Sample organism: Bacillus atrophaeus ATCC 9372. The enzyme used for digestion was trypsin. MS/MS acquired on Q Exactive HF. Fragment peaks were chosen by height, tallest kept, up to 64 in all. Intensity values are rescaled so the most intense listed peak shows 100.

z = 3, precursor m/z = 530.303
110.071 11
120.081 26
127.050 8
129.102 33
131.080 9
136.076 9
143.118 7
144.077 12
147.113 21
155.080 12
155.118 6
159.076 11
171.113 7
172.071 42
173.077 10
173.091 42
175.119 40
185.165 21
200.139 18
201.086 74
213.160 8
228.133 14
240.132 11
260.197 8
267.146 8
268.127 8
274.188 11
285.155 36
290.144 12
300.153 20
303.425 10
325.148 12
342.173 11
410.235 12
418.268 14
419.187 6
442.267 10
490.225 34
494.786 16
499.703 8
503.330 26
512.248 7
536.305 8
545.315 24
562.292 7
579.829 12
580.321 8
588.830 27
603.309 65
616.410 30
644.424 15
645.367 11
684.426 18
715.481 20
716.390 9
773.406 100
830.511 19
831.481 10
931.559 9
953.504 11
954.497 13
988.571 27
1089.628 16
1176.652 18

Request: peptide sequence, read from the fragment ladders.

The precursor's neutral mass is 1587.887 Da, given m/z 530.303 and charge 3+.

y ions read from the C-terminal end; the starting point is water plus a proton (19.018):
y1 175.119: +156.101 = R
y? 503.330: +328.211 = a gap, left open
y? 616.410: +113.080 = L/I
y? 715.481: +99.071 = V
y? 830.511: +115.030 = D
y? 931.559: +101.048 = T
y? 988.571: +57.012 = G
y? 1089.628: +101.057 = T
y? 1176.652: +87.024 = S
Intact peptide (MH+) less the final y ion: 412.24 = a gap, left open

From the N-terminus, the b series, with one proton (1.007) as its origin:
b2 201.086: +200.079 = a gap that fits A + E (order open)
b3 300.153: +99.067 = V

b 300.153 plus y 1176.652 differs from the neutral mass plus two protons by 113.10 = L/I

Combined: [gap 200.079]VLSTGTDVL[gap 328.211]R. These steps give only the mass of each gap. I and L are not distinguished.

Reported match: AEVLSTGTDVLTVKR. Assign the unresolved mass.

The gap of 200.079 is AE, calculated 200.080.
The gap of 328.211 is TVK, calculated 328.211.
The whole peptide comes to 1587.883 Da, against 1587.887 measured.

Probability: 0.99
Fragment matches: {"201.086": "b2", "173.091": "a2", "175.119": "y1", "616.410": "y5", "588.830": "y11^2+", "988.571": "y9", "503.330": "y4", "545.315": "y10^2+", "715.481": "y6", "300.153": "b3", "830.511": "y7", "1176.652": "y11", "494.786": "y9^2+", "1089.628": "y10", "579.829": "y11-H2O^2+", "645.367": "y12^2+", "931.559": "y8", "580.321": "y11-NH3^2+", "536.305": "y10-H2O^2+"}
Further peaks fit a co-eluting peptide: NGLGLIAEDR (2+), giving b2 172.071, b3 285.155, y2 290.144, b4 342.173, y3 419.187, y4 490.225, y5 603.309, y6 716.390